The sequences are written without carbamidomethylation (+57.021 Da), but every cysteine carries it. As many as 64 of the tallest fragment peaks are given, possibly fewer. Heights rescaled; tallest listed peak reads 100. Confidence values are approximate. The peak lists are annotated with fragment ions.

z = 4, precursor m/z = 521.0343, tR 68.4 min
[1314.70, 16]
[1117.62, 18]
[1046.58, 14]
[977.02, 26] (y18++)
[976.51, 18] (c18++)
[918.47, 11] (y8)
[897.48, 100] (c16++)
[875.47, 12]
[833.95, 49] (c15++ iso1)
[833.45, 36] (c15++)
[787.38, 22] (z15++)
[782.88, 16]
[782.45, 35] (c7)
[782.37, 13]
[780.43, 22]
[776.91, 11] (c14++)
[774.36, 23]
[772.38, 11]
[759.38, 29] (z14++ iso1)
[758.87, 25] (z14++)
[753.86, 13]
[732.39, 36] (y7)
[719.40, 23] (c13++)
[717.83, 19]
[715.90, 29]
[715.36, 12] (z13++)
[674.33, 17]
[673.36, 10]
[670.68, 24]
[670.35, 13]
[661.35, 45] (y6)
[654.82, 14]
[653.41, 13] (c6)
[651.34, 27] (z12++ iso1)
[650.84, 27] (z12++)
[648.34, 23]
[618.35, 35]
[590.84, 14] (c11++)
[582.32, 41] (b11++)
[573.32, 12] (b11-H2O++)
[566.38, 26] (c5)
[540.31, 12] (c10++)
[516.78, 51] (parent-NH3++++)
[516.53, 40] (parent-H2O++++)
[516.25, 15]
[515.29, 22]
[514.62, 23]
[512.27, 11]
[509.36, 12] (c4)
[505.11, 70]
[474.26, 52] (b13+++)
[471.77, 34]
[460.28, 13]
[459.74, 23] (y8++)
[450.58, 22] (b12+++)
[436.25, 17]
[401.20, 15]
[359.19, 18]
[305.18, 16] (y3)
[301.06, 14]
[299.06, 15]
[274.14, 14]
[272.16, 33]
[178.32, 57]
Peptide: KLLHGSEVPTTWADLQTGK, 90%
Modified residues: none; Elemental formula: C93H149N25O29; Theoretical neutral mass: 2080.0953 Da; Precursor mass error: +6.1 ppm; Explained intensity: 55%; Observed mass: 2080.108 Da

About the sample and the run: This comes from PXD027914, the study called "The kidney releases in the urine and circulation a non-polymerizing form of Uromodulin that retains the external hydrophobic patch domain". Recorded for this sample: organism: Homo sapiens; method: Orbitrap Fusion Lumos, trypsin digest, EThcD. Protease: trypsin. The experiment used EThcD for fragmentation.